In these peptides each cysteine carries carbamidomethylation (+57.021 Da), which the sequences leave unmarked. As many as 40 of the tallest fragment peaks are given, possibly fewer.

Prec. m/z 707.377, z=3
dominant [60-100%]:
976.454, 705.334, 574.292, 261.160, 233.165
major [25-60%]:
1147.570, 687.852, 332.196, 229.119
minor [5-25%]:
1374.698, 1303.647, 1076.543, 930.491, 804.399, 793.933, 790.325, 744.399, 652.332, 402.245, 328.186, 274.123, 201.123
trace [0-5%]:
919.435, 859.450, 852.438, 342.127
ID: LFAAMVLAGVASHSFAADTIK (prob. 99%)
PTMs: none; From protein: Branched-chain amino acids ABC transporter-periplasmic leucine binding subunit (livK, Q88NR4); Protein's organism: Pseudomonas putida; Observed mass: 2119.109 Da
Assignments:
* 233.17 = a2
* 261.16 = b2
* 274.12 = internal AAM
* 332.20 = b3
* 574.29 = y11^2
* 652.33 = y13^2
* 687.85 = y14^2
* 744.40 = y15^2
* 793.93 = y16^2
* 852.44 = y8
* 859.45 = y17^2
* 930.49 = y19^2
* 1076.54 = y10
* 1147.57 = y11
* 1303.65 = y13
* 1374.70 = y14
Another precursor seems to contribute: VEVVTPEDYLGDVMGDLNR/3 at m/z 707.68, with b2 229.12, b3 328.19, y3 402.25, y6 705.33, y7 804.40, y9 976.45

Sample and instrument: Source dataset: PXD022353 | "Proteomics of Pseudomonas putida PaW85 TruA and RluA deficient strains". Sample source (organism): Pseudomonas putida KT2440. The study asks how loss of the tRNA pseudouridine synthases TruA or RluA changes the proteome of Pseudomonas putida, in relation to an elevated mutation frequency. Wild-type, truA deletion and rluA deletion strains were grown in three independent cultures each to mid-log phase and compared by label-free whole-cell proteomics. Conditions of this sample: strain: PaW85 (KT2440 isogenic); material: whole cells; genotype: truA deletion; medium: M9 glucose + casamino acids; time: mid-log phase. Cleavage enzyme: trypsin. Note that the instrument was LTQ Orbitrap XL.